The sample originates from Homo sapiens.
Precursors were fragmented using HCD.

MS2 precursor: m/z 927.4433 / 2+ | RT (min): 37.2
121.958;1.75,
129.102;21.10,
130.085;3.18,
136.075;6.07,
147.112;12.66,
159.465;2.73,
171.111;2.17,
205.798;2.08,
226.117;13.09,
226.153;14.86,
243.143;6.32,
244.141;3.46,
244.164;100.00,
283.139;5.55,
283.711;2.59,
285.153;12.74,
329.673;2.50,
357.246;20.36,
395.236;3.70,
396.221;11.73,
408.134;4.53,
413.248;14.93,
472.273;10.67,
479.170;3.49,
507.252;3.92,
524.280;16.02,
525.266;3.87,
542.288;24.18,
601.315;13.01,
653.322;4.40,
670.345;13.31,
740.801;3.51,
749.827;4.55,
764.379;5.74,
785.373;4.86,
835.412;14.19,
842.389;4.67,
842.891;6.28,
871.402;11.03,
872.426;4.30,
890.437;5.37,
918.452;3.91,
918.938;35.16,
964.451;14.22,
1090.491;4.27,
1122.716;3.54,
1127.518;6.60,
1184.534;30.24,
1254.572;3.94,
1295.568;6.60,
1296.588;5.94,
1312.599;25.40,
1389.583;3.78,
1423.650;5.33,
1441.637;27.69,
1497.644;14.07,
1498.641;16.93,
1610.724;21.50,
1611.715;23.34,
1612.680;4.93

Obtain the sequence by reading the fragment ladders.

The neutral mass of the precursor (m/z 927.4433, 2+) is 1852.872 Da.

y series | from C-terminus | start H2O + H+ (19.018):
y1 147.112: +128.094 = K
y2 244.164: +97.052 = P
y3 357.246: +113.082 = L/I
y4 472.273: +115.027 = D
y5 601.315: +129.042 = E
y6 764.379: +163.064 = Y
y7 835.412: +71.033 = A
y8 964.451: +129.039 = E
y9 1127.518: +163.067 = Y
y10 1184.534: +57.016 = G
y11 1312.599: +128.065 = Q
y12 1441.637: +129.038 = E
Difference between MH+ and the last y ion: 412.24 = an unread stretch

b-ion ladder, read starting at the N-terminus, from a single proton (1.007):
b2 171.111: +170.104 = possibly A + V, or G + L/I
b3 285.153: +114.042 = N
b4 413.248: +128.095 = K
b5 542.288: +129.040 = E
b6 670.345: +128.057 = Q
b8 890.437: +220.092 = possibly G + Y
b? 1497.644: +607.207 = an unread stretch
b? 1610.724: +113.080 = L/I
(MH+ - H2O) less the final b ion: 225.14 = possibly K + P

Together the steps give {170.104}NKEQGYEAYEDLPK, with each open stretch written as its mass. Each L may be isoleucine.

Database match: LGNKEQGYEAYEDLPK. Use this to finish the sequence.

LG accounts for the 170.104 gap (calc. 170.106).
Whole peptide: calculated 1852.884 Da, measured 1852.872.

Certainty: 99%
Peaks accounted for: 147.112 y1, 244.164 y2, 357.246 y3, 472.273 y4, 601.315 y5, 764.379 y6, 835.412 y7, 964.451 y8, 1127.518 y9, 1184.534 y10, 1312.599 y11, 1441.637 y12, 785.373 y13++, 842.389 y14++, 171.111 b2, 285.153 b3, 413.248 b4, 542.288 b5, 670.345 b6, 890.437 b8, 1497.644 b13, 1610.724 b14, 129.102 y1-H2O, 130.085 y1-NH3, 226.153 y2-H2O, 1295.568 y11-NH3, 395.236 b4-H2O, 396.221 b4-NH3, 524.280 b5-H2O, 525.266 b5-NH3, 653.322 b6-NH3, 872.426 b8-H2O, 740.801 b13-NH3++, 918.938 precursor-NH3++, 243.143 NK internal, 408.134 YED internal, 479.170 AYED internal, 136.075 Imm-Y, 842.891 y14++ M+1, 1498.641 b13 M+1, 1611.715 b14 M+1